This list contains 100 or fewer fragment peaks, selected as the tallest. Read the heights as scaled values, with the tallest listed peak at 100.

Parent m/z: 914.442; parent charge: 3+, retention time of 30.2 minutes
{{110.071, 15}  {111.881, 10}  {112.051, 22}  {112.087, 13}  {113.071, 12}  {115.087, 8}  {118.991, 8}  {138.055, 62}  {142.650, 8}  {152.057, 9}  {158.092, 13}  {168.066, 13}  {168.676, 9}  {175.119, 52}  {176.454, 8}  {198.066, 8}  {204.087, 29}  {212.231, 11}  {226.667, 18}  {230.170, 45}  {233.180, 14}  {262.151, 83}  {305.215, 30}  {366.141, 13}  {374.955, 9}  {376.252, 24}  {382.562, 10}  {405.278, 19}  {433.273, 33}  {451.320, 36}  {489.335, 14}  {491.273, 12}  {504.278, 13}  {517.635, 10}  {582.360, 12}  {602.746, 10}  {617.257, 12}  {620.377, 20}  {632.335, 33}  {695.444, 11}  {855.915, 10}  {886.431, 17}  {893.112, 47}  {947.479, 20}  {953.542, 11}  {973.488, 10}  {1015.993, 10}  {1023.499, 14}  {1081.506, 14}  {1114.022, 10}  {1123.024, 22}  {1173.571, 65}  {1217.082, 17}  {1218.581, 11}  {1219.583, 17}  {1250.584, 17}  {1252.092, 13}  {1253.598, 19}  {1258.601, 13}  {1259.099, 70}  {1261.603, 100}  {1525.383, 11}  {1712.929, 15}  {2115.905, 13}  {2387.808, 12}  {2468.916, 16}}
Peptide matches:
1. [+304.2071]-QM[+15.9949]MSATAQNREPESVEQLESR | weak, 60%
2. [+304.2071]-QMM[+15.9949]SATAQNREPESVEQLESR | weak, 40%
The peaks do not settle the modification site.
Measured neutral mass: 2740.304 Da
Peak identities for the leading candidate:
| m/z | ion |
|---|---|
| 175.119 | y1 |
| 262.151 | y2 |
| 504.278 | y4 |
| 632.335 | y5 |
| 947.479 | y8 |
| 1173.571 | y10 |
| 886.431 | y15²⁺ |
| 1015.993 | y18²⁺ |
| 1081.506 | y19²⁺ |
| 433.273 | b1 |
| 158.092 | y1-NH3 |
| 1023.499 | b7-H2O |
| 405.278 | a1 |
| 893.112 | precursor-CH4SO³⁺ |
| 112.087 | imm(R-NH3) |
| 305.215 | tag ion |

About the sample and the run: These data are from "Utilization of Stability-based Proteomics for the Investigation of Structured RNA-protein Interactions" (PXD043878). The sample was prepared from Homo sapiens. Experimental condition: strain: LNCaP; material: nuclear lysate. Proteins were cut into peptides with trypsin. Precursors were fragmented using HCD; instrument: Orbitrap Exploris 480.